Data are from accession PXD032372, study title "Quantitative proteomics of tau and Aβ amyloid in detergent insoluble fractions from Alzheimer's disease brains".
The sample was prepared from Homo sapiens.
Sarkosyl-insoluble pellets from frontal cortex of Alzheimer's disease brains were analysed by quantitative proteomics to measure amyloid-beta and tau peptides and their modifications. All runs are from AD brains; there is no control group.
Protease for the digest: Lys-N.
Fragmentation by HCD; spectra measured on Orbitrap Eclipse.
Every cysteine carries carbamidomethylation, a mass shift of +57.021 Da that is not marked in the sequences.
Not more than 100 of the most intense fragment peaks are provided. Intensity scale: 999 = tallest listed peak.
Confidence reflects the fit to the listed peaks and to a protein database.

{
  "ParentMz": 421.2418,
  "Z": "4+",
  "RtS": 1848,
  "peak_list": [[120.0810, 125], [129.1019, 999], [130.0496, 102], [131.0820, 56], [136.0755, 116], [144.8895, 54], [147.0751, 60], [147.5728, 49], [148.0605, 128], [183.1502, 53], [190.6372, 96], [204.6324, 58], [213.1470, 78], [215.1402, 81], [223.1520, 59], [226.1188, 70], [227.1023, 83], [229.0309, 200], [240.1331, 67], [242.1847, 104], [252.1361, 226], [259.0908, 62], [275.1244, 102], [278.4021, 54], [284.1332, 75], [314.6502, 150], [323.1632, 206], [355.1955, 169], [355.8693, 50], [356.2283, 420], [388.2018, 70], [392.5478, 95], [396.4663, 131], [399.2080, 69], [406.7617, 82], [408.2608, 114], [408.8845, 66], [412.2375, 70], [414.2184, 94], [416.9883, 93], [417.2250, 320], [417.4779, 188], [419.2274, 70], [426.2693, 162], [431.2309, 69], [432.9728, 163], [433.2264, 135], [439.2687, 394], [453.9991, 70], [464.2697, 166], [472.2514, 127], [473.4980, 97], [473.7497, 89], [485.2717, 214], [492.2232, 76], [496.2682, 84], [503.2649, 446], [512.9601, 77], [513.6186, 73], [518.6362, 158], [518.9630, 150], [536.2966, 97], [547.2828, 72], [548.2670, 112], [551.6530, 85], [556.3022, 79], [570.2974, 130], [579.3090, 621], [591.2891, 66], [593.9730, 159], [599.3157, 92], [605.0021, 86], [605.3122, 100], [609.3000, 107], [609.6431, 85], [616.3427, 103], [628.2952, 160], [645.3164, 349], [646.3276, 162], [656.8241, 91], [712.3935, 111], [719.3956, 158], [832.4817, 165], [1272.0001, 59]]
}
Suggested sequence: KIPSVSTHIKVKSEE, 99%
Molecular formula: C74H128N20O24
Monoisotopic mass: 1680.9410 Da
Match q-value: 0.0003
Assigned peaks:
y1	148.0605
y4	492.2232
y5	591.2891
y6	719.3956
y7	832.4817
y8^2+	485.2717
y10^2+	579.3090
b2	242.1847
b4	426.2693
y1-18	130.0496
y2-18	259.0908
y10-18^2+	570.2974
b4-18	408.2608
b4-18^2+	204.6324
b8-17^2+	417.2250
parent-17^4+	416.9883
internal-PSVSTH	609.3000